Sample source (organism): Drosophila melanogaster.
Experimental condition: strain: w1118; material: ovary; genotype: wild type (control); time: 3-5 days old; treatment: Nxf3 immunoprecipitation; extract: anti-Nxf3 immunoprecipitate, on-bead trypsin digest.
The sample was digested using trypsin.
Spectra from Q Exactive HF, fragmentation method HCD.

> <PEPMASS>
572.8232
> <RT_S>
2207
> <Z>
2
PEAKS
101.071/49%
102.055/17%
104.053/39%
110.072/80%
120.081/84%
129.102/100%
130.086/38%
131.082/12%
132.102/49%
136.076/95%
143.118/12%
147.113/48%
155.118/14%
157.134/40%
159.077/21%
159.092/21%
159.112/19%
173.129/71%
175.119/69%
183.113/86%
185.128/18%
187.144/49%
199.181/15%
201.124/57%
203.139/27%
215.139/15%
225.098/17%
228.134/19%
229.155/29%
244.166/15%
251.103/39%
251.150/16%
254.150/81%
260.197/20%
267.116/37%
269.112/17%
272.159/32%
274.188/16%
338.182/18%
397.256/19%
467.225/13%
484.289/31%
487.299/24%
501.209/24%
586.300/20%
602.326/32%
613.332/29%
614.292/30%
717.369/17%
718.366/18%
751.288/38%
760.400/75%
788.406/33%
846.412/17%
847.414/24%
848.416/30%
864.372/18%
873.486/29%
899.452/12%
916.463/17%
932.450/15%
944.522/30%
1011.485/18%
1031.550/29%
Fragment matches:
129.102	y1-H2O
183.113	b2-H2O
120.081	imm. F
254.150	b3-H2O
110.072	imm. H
760.400	y6
173.129	a2
201.124	b2
147.113	y1
130.086	y1-NH3
272.159	b3
484.289	y4
944.522	y8
1031.550	y9
873.486	y7
613.332	y5
501.209	FESH internal
260.197	y2
397.256	y3
338.182	SHI internal
102.055	imm. E
244.166	a3
467.225	ESHI internal
Assignment: LSALFESHIK, 99%
Formula: C53H85N13O15
Precursor mass error: +2.7 ppm
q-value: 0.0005
Precursor neutral mass: 1143.632 Da